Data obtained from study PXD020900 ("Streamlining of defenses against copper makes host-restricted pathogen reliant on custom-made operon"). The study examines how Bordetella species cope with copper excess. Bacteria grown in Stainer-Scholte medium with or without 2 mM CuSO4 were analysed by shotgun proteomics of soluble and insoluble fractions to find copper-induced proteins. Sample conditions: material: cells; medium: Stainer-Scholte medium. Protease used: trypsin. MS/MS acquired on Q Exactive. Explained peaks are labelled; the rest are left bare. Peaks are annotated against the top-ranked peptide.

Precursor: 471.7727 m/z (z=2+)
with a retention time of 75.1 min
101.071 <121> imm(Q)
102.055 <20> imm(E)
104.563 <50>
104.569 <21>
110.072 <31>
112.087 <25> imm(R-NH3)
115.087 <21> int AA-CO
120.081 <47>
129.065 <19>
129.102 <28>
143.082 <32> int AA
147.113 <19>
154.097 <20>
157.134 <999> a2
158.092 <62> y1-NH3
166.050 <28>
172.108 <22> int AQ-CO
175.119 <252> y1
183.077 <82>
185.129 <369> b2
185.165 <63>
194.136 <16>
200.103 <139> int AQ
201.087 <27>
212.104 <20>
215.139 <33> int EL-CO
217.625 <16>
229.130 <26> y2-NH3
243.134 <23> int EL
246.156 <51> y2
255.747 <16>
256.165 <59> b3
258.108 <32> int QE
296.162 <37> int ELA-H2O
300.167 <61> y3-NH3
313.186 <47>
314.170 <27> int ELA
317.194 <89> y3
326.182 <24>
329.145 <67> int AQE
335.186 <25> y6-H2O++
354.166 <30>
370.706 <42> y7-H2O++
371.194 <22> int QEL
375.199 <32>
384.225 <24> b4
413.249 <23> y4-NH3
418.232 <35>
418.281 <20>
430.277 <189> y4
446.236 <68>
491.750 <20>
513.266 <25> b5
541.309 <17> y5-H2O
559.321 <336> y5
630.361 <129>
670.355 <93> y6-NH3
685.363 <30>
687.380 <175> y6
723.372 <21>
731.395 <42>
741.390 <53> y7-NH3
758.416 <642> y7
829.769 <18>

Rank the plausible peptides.
AIAQELAAR (firm)
Probable co-eluting peptide: ALQALAAER, 2+, precursor 471.77. Ions: b3 313.186, y3 375.199, y4 446.236, y6 630.361